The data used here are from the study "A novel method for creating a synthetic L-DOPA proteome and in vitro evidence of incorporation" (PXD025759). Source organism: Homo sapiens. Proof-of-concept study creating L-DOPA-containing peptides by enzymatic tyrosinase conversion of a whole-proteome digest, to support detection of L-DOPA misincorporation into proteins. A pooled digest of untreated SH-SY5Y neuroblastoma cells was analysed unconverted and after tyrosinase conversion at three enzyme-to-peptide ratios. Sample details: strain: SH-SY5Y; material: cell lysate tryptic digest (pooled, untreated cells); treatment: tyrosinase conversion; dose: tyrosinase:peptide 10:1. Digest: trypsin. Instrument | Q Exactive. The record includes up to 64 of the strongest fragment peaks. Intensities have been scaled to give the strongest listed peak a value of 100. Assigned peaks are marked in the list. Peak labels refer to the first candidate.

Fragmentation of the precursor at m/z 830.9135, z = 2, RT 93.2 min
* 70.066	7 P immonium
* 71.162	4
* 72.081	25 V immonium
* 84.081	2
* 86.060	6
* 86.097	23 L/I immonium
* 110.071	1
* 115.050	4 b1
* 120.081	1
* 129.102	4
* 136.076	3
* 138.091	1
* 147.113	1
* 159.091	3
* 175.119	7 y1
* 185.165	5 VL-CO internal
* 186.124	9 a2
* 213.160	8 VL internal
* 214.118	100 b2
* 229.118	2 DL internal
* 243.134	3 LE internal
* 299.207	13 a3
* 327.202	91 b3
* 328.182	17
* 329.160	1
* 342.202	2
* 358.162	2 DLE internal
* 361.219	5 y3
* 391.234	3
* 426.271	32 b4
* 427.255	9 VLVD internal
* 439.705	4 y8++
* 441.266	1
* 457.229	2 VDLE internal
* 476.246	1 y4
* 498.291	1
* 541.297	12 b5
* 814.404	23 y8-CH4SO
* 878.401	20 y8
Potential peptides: {"[+43.0058]-AVLVDLEPGTM[+15.9949]DSVR": "highly likely"}
Mods: carbamylation on the N-terminus and oxidation on M11; Formula: C69H117N19O26S; Share of listed intensity explained: 89%; Bond coverage: 9 of 14; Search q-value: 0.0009; Precursor neutral mass: 1659.812 Da; Residues whose order the peaks leave open: L6-E7, P8-M11, S13-V14